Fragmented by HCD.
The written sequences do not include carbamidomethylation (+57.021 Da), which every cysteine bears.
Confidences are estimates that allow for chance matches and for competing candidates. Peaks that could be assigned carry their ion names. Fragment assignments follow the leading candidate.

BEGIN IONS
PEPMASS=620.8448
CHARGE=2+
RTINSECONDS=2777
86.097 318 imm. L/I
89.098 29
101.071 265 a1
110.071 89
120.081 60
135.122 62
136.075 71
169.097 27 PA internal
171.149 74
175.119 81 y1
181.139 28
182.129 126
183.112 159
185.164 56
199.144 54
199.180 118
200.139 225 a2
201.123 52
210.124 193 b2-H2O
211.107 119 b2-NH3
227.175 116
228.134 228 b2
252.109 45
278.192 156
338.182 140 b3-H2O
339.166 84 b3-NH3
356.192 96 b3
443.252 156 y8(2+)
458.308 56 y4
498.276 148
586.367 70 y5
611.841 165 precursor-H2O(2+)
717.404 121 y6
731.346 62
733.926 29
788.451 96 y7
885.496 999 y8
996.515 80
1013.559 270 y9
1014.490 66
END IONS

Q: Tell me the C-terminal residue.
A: It is arginine (R).

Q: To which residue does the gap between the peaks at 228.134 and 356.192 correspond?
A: Observed difference: 128.058. Matching residue: glutamine (Q). Residue mass: 128.059.

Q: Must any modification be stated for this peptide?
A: Nope.

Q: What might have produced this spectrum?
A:
#1 QVQPAMQAVIR (prob. 99%)